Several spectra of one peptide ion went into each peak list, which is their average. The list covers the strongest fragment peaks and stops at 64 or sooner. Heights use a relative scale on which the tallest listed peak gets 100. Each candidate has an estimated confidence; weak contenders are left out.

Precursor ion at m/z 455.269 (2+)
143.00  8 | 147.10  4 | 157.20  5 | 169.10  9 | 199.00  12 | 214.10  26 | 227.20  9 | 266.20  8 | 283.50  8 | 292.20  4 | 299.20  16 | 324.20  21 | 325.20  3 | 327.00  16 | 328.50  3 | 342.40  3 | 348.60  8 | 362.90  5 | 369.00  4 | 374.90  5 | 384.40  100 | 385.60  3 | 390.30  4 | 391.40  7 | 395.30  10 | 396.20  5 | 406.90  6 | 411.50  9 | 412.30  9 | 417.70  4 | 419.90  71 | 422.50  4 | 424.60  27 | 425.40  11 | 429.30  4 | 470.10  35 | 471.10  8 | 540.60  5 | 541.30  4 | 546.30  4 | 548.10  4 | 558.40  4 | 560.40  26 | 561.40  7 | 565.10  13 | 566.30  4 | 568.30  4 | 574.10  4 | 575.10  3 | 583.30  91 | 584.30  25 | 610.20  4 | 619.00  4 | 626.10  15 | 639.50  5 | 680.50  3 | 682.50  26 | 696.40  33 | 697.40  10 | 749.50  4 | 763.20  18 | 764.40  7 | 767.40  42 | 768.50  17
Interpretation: AAAILWHK
ID confidence: 0.99
Chemical formula: C44H68N12O9; Share of listed intensity explained: 59%; From protein: ARS-binding protein 1 (abp1, P49777); Organism: Schizosaccharomyces pombe
Labelled peaks: b2 (143.00) | y1 (147.10) | b3 (214.10) | b4 (327.00) | y6++ (384.40) | y7++ (419.90) | y3 (470.10) | y3 M+1 (471.10) | y4 (583.30) | y4 M+1 (584.30) | b6 (626.10) | y5 (696.40) | y5 M+1 (697.40) | b7 (763.20) | y6 (767.40) | y6 M+1 (768.50)

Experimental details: Species sampled: Schizosaccharomyces pombe. The experiment used CID for fragmentation. Fragments were measured at unit resolution, so match them within 0.5 m/z.